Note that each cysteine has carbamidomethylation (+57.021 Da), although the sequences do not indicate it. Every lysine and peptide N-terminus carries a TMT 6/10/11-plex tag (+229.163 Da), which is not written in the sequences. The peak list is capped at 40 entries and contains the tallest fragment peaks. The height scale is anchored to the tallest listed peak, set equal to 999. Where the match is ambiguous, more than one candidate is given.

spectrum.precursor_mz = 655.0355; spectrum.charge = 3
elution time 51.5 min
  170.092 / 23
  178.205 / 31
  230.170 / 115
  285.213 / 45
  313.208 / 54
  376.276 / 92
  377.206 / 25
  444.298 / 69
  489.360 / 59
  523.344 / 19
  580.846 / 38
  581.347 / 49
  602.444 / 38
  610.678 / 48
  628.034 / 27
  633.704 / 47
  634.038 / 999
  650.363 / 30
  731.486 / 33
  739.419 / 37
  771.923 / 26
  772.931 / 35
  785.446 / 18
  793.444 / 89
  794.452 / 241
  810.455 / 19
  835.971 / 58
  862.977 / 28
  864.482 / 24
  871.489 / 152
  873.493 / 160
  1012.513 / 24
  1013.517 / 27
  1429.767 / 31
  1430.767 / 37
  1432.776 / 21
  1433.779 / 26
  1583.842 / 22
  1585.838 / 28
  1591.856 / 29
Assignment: M(+15.99)PLSEASDRELLK (prob. 0.90)
Chemical formula: C79[13C]8H149N19[15N]2O27S | Monoisotopic mass: 1962.0862 Da | Precursor mass error: -0.8 ppm | Matched intensity: 23% | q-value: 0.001 | Protein match: Ribosome-releasing factor 2, mitochondrial (Gfm2, Q8R2Q4) | Measured neutral mass: 1962.085 Da | Order taken from the database: P2-E5, A6-D8
Matched peaks: 230.170 -> intact tag | 376.276 -> y1 | 444.298 -> y5(2+) | 489.360 -> y2 | 581.347 -> y8(2+) 13C | 633.704 -> p-64(3+) | 580.846 -> y8(2+) | 602.444 -> y3 | 739.419 -> b5-64 | 731.486 -> y4 | 1013.517 -> b8-64 13C | 377.206 -> b1 | 1012.513 -> b8-64 | 810.455 -> b6-64 | 523.344 -> b3-64

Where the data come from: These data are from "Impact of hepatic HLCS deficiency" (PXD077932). The sample under study is from Mus musculus. Experimental condition: run type: fraction series; material: liver; genotype: Hlcs floxed; time: 24 h fasted; tmt mix: eGFP-injected control and iCre-injected Hlcs liver knockout; fraction: 13. Peptides were generated by digestion with trypsin. For these measurements the instrument was Orbitrap Fusion Lumos and fragmentation was done by HCD.